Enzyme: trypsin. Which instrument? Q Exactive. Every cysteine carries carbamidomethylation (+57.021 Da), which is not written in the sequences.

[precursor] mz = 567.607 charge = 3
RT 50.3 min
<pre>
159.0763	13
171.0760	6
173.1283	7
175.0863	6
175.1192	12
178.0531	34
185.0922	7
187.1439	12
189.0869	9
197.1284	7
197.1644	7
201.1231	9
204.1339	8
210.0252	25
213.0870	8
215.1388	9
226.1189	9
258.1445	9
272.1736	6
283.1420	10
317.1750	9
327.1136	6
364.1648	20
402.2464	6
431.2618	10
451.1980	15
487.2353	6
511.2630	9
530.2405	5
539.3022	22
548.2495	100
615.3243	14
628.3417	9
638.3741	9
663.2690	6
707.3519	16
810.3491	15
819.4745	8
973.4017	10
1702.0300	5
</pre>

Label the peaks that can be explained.
- 204.1339: y2 +GK
- 364.1648: y3 +C
- 451.1980: y4 +S
- 548.2495: y5 +P
- 663.2690: y6 +D
- 810.3491: y7 +F
- 973.4017: y8 +Y
- 530.2405: y5-H2O
- 511.2630: b8-NH3++

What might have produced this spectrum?
KLWGDKYFDPSCGK
P(correct): 99%

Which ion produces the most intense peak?
Peak at m/z 548.2495, assigned y5: the last 5 residues (PSCGK), charge 1+.

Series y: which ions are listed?
y2, y3, y4, y5, y6, y7 and y8.

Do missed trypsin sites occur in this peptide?
Missed cleavages: 2; C-terminal to K1 and K6.

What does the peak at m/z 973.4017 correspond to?
m/z 973.4017 is due to y8, that is, the last 8 residues (YFDPSCGK), charge 1+.